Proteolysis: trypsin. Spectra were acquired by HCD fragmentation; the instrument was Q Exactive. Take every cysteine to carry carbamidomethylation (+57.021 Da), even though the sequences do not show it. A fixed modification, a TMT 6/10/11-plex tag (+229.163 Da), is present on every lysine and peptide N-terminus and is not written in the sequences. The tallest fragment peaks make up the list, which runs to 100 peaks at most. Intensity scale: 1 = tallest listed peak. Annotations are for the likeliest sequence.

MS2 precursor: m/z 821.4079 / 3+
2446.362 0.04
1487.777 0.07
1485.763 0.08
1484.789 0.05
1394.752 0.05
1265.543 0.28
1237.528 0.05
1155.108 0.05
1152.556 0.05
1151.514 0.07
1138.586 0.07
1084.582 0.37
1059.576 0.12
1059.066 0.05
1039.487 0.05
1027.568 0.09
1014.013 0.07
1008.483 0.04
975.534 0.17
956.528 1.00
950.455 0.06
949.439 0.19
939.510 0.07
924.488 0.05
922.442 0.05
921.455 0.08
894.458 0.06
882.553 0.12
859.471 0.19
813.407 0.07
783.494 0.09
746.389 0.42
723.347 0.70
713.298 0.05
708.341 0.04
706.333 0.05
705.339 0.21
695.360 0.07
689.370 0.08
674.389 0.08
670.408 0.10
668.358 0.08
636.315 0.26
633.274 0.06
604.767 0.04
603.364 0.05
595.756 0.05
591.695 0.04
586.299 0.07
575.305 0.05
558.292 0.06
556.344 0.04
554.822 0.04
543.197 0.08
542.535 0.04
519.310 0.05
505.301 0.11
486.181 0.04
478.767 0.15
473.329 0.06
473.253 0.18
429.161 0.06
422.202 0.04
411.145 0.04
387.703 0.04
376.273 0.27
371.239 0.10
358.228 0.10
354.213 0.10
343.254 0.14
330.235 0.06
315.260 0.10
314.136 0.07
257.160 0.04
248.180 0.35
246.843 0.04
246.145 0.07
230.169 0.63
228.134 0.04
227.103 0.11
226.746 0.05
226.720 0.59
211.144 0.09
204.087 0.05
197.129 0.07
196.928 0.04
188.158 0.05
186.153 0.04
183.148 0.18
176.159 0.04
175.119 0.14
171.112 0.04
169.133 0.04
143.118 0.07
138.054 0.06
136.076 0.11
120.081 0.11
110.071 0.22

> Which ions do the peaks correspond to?
956.528,y9
723.347,b4
230.169,whole tag
746.389,y7
1084.582,y11
1265.543,b10
636.315,b3
705.339,b4-H2O
859.471,y8
949.439,b6
183.148,int PL-CO
473.253,b2
478.767,y9 2+
175.119,y1
120.081,imm. F
227.103,int PE
136.076,imm. Y
354.213,y3-NH3
371.239,y3
1027.568,y10
211.144,int PL
689.370,y6
543.197,int PESDGG
921.455,a6
939.510,y9-NH3
813.407,y17-NH3 2+
695.360,a4
586.299,int PLGGNF
197.129,int PV
143.118,int GL-CO
314.136,int SPE
1151.514,b8
950.455,b6 M+1
429.161,int PESD
706.333,b4-H2O M+1
169.133,int PV-CO
486.181,int PESDG
257.160,y2-NH3
228.134,int GGL
171.112,int GL

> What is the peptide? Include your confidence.
- NEYSPESDGGLGAPLGGNFPVR (prob. 99%)

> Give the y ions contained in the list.
y1, y3, y6, y7, y8, y9, y10 and y11.

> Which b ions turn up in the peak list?
b2, b3, b4, b6, b8 and b10.

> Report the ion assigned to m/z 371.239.
m/z 371.239 represents y3, namely the last 3 residues (PVR), charge 1+.

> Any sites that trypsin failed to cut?
No.